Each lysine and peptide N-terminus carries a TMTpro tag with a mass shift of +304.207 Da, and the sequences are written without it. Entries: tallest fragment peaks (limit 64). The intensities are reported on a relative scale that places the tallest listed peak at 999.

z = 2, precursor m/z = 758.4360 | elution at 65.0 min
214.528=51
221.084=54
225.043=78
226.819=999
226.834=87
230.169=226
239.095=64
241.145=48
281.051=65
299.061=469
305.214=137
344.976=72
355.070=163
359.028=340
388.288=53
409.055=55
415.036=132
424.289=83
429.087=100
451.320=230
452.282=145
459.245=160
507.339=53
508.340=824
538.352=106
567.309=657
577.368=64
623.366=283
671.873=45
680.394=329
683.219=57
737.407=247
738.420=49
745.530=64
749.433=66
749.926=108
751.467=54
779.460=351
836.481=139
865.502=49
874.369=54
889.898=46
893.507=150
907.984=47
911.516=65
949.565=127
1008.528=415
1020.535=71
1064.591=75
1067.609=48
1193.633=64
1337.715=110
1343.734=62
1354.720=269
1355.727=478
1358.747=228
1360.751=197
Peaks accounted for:
- y1 +K, 451.320
- y2 +G, 508.340
- y3 +N(deam), 623.366
- y4 +N, 737.407
- y5 +V, 836.481
- y6 +I, 949.565
- y7 +D, 1064.591
- b1 +F, 452.282
- b2 +D, 567.309
- b3 +I, 680.394
- b4 +V, 779.460
- b5 +N, 893.507
- b6 +N(deam), 1008.528
- a1, 424.289
- a4, 751.467
- precursor-H2O 2+, 749.433
- precursor-NH3 2+, 749.926
- intact tag, 305.214
Likeliest peptide: FDIVNN(deam)GK
How sure: 0.99
Lower-ranked matches: none found
Modifications: deamidation on N6
Molecular formula: C56[13C]14H112N12[15N]4O20
Matched intensity: 45%
Bonds covered: 7 of 7
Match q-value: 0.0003
Order not shown by the fragments: none

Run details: Peptides were produced with trypsin as the protease. Tandem mass spectra were obtained on Orbitrap Fusion Lumos.